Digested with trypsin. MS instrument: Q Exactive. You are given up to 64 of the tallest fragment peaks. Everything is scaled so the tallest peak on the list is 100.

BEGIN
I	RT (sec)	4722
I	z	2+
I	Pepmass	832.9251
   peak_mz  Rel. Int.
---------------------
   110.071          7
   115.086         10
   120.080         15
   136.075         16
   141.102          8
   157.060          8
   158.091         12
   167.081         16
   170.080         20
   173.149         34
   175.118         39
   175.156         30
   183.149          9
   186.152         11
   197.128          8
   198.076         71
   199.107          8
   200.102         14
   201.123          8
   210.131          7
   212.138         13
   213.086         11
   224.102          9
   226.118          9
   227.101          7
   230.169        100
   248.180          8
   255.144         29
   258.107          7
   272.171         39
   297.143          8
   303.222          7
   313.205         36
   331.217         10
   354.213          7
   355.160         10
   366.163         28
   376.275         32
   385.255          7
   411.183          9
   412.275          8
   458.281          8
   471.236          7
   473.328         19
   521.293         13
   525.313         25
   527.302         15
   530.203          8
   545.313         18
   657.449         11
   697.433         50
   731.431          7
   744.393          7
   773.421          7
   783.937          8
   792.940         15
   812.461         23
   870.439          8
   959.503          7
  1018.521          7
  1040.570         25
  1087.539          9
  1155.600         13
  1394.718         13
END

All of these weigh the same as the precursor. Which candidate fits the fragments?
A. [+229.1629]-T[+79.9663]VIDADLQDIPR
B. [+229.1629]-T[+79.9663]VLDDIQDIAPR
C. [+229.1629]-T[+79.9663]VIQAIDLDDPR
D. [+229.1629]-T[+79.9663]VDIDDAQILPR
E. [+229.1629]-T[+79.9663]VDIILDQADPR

D.

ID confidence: 99%
What each peak is: y1 = 175.118; y2 = 272.171; y3 = 385.255; y6 = 697.433; y7 = 812.461; y9 = 1040.570; y10 = 1155.600; b1 = 411.183; y1-NH3 = 158.091; y2-NH3 = 255.144; b2-H3PO4 = 412.275; b3-H3PO4 = 527.302; b6-H3PO4 = 870.439; parent-H3PO4²⁺ = 783.937; tag ion = 230.169